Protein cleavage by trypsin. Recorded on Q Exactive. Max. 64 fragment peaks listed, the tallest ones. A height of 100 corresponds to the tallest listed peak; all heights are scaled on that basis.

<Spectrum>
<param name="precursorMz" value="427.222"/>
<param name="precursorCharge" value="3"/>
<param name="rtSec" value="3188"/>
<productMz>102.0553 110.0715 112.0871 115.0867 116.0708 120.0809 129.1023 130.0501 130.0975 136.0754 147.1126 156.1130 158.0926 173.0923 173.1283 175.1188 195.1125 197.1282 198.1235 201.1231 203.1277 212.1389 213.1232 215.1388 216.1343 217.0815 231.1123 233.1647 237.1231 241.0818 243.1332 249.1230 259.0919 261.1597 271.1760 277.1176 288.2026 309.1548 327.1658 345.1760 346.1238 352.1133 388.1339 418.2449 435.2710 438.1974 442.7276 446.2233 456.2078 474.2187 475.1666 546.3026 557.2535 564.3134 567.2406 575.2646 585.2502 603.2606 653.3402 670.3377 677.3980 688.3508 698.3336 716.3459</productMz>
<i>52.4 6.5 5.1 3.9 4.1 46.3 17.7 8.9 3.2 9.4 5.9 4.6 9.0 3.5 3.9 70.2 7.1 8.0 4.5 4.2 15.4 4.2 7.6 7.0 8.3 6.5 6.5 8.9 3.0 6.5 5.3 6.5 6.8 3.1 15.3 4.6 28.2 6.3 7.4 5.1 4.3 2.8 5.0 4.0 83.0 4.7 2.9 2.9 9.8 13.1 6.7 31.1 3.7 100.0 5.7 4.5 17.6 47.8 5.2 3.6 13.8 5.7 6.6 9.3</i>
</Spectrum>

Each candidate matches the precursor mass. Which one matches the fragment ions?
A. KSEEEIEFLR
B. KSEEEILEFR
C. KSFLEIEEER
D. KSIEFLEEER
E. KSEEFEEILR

The peptide is KSEEEIEFLR (A).

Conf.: secure
Explained peaks:
564.3134 → y4
435.2710 → y3
175.1188 → y1
102.0553 → Imm-E
603.2606 → b5
120.0809 → Imm-F
546.3026 → y4-H2O
288.2026 → y2
585.2502 → b5-H2O
271.1760 → y2-NH3
677.3980 → y5
474.2187 → b4
456.2078 → b4-H2O
716.3459 → b6
158.0926 → y1-NH3
233.1647 → int. FL-CO
216.1343 → b2
327.1658 → b3-H2O
215.1388 → int. EI-CO
259.0919 → int. EE
475.1666 → int. SEEE
698.3336 → b6-H2O
249.1230 → int. EF-CO
241.0818 → int. EE-H2O
217.0815 → int. SE
688.3508 → a6
243.1332 → int. EI
345.1760 → b3
112.0871 → Imm-R-NH3
388.1339 → int. EEE
277.1176 → int. EF
198.1235 → b2-H2O
575.2646 → a5
346.1238 → int. SEE
418.2449 → y3-NH3
173.0923 → b3++
261.1597 → int. FL
446.2233 → a4